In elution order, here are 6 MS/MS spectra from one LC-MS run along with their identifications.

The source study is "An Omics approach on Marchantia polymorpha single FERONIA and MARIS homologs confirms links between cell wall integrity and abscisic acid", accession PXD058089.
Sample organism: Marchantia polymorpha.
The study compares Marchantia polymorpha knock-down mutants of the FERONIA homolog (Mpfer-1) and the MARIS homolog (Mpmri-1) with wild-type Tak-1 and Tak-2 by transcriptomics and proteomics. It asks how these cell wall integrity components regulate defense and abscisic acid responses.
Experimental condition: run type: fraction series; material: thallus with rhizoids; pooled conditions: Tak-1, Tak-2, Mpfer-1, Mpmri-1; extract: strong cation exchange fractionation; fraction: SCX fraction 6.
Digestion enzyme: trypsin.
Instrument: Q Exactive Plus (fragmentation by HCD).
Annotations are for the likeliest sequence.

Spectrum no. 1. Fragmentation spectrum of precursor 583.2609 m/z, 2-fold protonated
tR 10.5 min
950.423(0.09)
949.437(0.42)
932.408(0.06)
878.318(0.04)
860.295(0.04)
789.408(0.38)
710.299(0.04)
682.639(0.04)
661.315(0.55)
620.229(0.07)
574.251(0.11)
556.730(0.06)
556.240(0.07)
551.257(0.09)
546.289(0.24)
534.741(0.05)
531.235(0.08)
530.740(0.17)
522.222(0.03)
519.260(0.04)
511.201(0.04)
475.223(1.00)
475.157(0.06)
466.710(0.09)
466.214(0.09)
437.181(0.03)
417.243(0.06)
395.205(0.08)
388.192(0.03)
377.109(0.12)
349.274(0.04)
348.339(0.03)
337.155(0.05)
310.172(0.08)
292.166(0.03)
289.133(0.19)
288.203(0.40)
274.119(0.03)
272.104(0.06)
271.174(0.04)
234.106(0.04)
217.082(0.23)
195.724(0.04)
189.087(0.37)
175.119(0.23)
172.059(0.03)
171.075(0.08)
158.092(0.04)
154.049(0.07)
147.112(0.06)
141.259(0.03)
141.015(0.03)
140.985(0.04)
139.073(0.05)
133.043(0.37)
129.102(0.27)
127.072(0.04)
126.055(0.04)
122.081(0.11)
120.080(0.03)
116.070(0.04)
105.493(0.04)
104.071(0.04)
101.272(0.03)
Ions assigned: 175.12 [y_1]; 288.20 [y_2]; 417.24 [y_3]; 546.29 [y_4]; 661.32 [y_5]; 789.41 [y_6]; 395.21 [y_6^2+]; 949.44 [y_7]; 475.22 [y_7^2+]; 217.08 [b_2]; 377.11 [b_3]; 620.23 [b_5]; 878.32 [b_7]; 158.09 [y_1-17]; 271.17 [y_2-17]; 932.41 [y_7-17]; 466.21 [y_7-18^2+]; 466.71 [y_7-17^2+]; 530.74 [y_8-18^2+]; 531.24 [y_8-17^2+]; 860.30 [b_7-18]; 189.09 [a_2]; 574.25 [parent-18^2+]; 289.13 [int C[+57.0215]K]; 133.04 [C(cam) immonium]
Possible sequences:
* SEC[+57.0215]KDEELR	99%
Mods: carbamidomethylation on C3 | Theoretical neutral mass: 1164.5081 Da | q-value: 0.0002 | From protein: Golgi apparatus protein 1 (MARPO_0133s0036, A0A2R6W7Q9)

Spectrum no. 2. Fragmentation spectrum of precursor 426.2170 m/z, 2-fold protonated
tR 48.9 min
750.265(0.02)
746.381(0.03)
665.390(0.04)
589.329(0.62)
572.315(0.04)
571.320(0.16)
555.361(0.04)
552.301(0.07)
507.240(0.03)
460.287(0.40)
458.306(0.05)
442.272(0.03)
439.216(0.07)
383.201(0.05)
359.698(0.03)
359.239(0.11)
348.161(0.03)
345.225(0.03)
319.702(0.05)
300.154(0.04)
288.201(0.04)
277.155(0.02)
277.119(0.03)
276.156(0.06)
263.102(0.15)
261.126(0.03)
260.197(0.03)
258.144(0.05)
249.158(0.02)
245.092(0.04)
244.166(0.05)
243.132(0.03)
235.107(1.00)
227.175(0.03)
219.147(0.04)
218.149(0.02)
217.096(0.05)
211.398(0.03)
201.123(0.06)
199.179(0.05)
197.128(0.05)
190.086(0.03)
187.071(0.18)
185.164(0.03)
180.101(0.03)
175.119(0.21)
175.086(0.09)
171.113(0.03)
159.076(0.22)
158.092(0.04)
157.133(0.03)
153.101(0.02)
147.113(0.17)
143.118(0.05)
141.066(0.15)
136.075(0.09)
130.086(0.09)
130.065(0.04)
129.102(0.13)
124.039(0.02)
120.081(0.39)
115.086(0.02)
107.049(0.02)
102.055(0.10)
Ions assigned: 175.12 [y_1]; 288.20 [y_2]; 359.24 [y_3]; 460.29 [y_4]; 589.33 [y_5]; 263.10 [b_2]; 158.09 [y_1-17]; 442.27 [y_4-18]; 571.32 [y_5-18]; 359.70 [y_6-18^2+]; 245.09 [b_2-18]; 235.11 [a_2]; 277.12 [int FE]; 102.06 [E immonium]; 120.08 [F immonium]
Possible sequences:
* DFETAIR	95%
Mods: none | Theoretical neutral mass: 850.4185 Da | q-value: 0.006

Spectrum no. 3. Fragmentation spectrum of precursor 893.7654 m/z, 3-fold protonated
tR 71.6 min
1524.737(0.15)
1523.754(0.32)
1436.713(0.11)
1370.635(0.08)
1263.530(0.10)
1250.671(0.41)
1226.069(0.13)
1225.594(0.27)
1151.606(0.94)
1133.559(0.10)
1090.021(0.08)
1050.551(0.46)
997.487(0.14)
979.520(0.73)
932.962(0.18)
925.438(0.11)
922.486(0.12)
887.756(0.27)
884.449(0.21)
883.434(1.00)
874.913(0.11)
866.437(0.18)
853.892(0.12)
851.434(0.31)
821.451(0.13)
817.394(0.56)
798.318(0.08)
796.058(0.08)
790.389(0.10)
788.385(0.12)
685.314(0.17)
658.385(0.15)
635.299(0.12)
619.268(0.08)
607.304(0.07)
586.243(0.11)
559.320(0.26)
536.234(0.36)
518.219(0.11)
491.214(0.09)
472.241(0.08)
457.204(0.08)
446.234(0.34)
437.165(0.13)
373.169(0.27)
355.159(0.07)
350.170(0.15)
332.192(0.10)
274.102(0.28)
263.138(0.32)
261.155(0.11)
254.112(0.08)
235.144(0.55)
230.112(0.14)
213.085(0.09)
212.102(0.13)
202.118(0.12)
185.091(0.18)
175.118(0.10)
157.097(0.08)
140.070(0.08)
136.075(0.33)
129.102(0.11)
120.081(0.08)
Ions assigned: 175.12 [y_1]; 788.39 [y_7]; 925.44 [y_8]; 1370.64 [y_12]; 883.43 [y_16^2+]; 932.96 [y_17^2+]; 997.49 [y_18^2+]; 1090.02 [y_20^2+]; 1133.56 [y_21^2+]; 1225.59 [y_23^2+]; 817.39 [y_23^3+]; 230.11 [b_2]; 851.43 [y_16-64^2+]; 874.91 [y_16-17^2+]; 212.10 [b_2-18]; 213.09 [b_2-17]; 798.32 [b_8-17]; 202.12 [a_2]; 887.76 [parent-18^3+]; 373.17 [int TPSS]; 457.20 [int PSSGQ]; 586.24 [int PSSGQE]
Possible sequences:
* QTPSSGQEVPNALNAM[+15.9949]LHNEEVAAR	90%
Mods: oxidation on M16 | Theoretical neutral mass: 2678.2718 Da | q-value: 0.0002

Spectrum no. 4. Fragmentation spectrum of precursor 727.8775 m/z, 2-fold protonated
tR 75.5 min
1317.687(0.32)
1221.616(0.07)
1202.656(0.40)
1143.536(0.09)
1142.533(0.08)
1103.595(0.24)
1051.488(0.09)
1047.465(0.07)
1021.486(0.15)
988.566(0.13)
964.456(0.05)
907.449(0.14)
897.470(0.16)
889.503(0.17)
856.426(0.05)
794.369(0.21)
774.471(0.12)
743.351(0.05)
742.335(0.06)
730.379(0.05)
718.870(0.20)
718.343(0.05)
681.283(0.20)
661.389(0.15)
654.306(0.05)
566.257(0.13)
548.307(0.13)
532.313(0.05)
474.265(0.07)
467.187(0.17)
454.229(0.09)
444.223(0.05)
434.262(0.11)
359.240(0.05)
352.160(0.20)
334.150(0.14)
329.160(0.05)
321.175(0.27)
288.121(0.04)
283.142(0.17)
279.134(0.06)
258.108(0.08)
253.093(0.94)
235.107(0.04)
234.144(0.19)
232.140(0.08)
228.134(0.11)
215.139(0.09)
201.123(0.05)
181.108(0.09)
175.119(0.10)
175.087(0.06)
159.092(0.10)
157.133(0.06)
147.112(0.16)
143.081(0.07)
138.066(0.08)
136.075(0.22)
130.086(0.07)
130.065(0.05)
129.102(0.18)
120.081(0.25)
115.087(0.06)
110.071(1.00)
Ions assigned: 147.11 [y_1]; 234.14 [y_2]; 321.18 [y_3]; 434.26 [y_4]; 548.31 [y_5]; 661.39 [y_6]; 774.47 [y_7]; 889.50 [y_8]; 988.57 [y_9]; 1103.60 [y_10]; 1202.66 [y_11]; 1317.69 [y_12]; 253.09 [b_2]; 352.16 [b_3]; 467.19 [b_4]; 566.26 [b_5]; 681.28 [b_6]; 794.37 [b_7]; 907.45 [b_8]; 454.23 [b_8^2+]; 1021.49 [b_9]; 1221.62 [b_11]; 129.10 [y_1-18]; 130.09 [y_1-17]; 334.15 [b_3-18]; 718.87 [parent-18^2+]; 201.12 [int LS]; 228.13 [int LN]; 110.07 [H immonium]
Possible sequences:
* HDVDVDILNLSSK	99%
Mods: none | Theoretical neutral mass: 1453.7413 Da | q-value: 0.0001 | From protein: Probable ATP-dependent 6-phosphofructokinase (AXG93_2528s1340, A0A176WNN5)

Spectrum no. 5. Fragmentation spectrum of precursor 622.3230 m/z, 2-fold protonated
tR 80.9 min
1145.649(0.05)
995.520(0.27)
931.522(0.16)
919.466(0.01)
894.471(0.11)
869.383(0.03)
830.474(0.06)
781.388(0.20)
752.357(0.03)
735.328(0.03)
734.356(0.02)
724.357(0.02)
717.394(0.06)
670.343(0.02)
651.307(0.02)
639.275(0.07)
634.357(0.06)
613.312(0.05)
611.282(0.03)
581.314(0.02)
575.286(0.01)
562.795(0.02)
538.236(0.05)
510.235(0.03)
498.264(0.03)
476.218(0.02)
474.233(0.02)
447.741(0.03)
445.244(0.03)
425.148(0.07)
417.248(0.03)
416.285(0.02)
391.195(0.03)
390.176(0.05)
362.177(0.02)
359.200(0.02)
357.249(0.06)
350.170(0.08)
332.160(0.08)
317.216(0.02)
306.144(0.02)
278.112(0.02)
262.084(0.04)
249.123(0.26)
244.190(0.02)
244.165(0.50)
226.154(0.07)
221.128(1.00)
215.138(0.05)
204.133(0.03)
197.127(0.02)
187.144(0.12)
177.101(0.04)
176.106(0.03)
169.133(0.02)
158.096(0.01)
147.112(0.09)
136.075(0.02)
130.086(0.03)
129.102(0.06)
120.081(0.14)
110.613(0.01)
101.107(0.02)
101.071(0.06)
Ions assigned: 147.11 [y_1]; 244.17 [y_2]; 357.25 [y_3]; 634.36 [y_5]; 781.39 [y_6]; 391.20 [y_6^2+]; 894.47 [y_7]; 447.74 [y_7^2+]; 995.52 [y_8]; 498.26 [y_8^2+]; 249.12 [b_2]; 350.17 [b_3]; 129.10 [y_1-18]; 130.09 [y_1-17]; 226.15 [y_2-18]; 717.39 [y_6-64]; 359.20 [y_6-64^2+]; 830.47 [y_7-64]; 931.52 [y_8-64]; 562.80 [y_9-18^2+]; 332.16 [b_3-18]; 445.24 [b_4-18]; 869.38 [b_7-18]; 221.13 [a_2]; 613.31 [parent-18^2+]; 187.14 [int TI-28]; 197.13 [int TI-18]; 215.14 [int TI]; 262.08 [int M[+15.9949]N]; 278.11 [int NY]; 425.15 [int M[+15.9949]NY]; 476.22 [int TIM[+15.9949]N]; 101.11 [K immonium]; 120.08 [F immonium]; 136.08 [Y immonium]
Possible sequences:
* TFTIM[+15.9949]NYLPK	99%
Mods: oxidation on M5 | Theoretical neutral mass: 1242.6318 Da | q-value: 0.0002

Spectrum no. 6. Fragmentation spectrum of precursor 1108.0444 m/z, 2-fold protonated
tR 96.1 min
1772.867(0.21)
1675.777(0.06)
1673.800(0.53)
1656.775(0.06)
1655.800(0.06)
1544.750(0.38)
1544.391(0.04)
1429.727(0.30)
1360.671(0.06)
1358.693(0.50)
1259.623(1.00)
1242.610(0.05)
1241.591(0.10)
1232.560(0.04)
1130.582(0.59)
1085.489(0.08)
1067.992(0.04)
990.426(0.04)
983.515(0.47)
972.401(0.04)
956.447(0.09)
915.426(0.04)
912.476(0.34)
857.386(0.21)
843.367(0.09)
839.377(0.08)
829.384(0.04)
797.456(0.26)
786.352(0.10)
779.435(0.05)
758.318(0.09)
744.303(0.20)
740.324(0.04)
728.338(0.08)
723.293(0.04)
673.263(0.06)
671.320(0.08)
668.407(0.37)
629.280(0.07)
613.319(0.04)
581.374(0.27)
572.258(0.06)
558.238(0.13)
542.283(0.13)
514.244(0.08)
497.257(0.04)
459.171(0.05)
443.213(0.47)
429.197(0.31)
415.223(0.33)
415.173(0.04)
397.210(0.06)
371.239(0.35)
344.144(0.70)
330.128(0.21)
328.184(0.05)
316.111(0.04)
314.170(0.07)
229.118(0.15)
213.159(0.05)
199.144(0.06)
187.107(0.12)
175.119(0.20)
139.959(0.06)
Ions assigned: 175.12 [y_1]; 371.24 [y_3]; 581.37 [y_5]; 668.41 [y_6]; 797.46 [y_7]; 912.48 [y_8]; 983.52 [y_9]; 1130.58 [y_10]; 1259.62 [y_11]; 1358.69 [y_12]; 1429.73 [y_13]; 1544.75 [y_14]; 1673.80 [y_15]; 1772.87 [y_16]; 229.12 [b_2]; 344.14 [b_3]; 443.21 [b_4]; 542.28 [b_5]; 671.32 [b_6]; 786.35 [b_7]; 857.39 [b_8]; 956.45 [b_9]; 1085.49 [b_10]; 1232.56 [b_11]; 779.44 [y_7-18]; 1655.80 [y_15-18]; 1656.78 [y_15-17]; 839.38 [b_8-18]; 199.14 [int VV]; 314.17 [int DVV]; 316.11 [int EDA]; 328.18 [int VVE]; 330.13 [int DDV]; 429.20 [int DDVV]
Possible sequences:
* IDDVVEDAVEFADESPLPVR	99%
Mods: none | Theoretical neutral mass: 2214.0692 Da | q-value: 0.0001 | From protein: Pyruvate dehydrogenase E1 component subunit alpha (AXG93_1052s1020, A0A176VU04)